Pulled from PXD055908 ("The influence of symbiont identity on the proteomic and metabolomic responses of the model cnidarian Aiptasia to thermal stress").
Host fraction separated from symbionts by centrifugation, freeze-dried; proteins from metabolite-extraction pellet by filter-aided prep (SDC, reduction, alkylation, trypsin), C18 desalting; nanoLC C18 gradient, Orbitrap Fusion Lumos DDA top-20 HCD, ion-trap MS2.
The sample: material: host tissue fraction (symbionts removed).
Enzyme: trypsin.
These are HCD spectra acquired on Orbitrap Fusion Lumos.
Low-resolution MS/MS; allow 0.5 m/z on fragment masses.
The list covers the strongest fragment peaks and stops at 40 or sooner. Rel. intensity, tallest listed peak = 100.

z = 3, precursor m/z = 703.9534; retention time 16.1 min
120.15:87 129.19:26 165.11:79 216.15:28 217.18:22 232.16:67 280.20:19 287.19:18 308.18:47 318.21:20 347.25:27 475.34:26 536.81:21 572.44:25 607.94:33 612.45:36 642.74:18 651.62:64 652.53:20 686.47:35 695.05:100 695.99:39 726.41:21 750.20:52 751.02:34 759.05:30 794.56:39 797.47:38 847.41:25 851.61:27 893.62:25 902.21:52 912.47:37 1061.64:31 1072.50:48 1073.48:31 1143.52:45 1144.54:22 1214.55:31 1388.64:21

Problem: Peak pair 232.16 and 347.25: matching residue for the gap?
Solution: The gap comes to 115.09. The residue that fits is aspartate (D), residue mass 115.03.

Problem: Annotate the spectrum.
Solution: y(2) +GR 232.16 | y(3) +D 347.25 | y(4) +Q 475.34 | y(5) +H 612.45 | y(6) +N 726.41 | y(7) +A 797.47 | y(8) +D 912.47 | y(9) +C[+57.0215] 1072.50 | y(9)++ 536.81 | y(10) +A 1143.52 | y(10)++ 572.44 | y(11) +A 1214.55 | y(11)++ 607.94 | y(12)++ +S 651.62 | y(13) +S 1388.64 | y(13)++ 695.05 | y(14)++ +Q 759.05 | y(15)++ +A 794.56 | y(16)++ +N 851.61 | y(17)++ +T 902.21 | b(2) +FC[+57.0215] 308.18 | b(14)++ 750.20 | a(2) 280.20 | y(12)-NH3++ or y(12)-H2O++ 642.74 | imm F 120.15 | y(9) iso1 1073.48 | y(10) iso1 1144.54

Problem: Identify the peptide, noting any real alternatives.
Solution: FC[+57.0215]TNAQSSAAC[+57.0215]DANHQDGR, probability 0.99

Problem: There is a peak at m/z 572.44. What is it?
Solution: The identity of the m/z 572.44 peak is y(10)++: the last 10 residues (ACDANHQDGR), charge 2+.

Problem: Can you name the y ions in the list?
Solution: y2, y3, y4, y5, y6, y7, y8, y9, y10, y11, y12, y13, y14, y15, y16 and y17.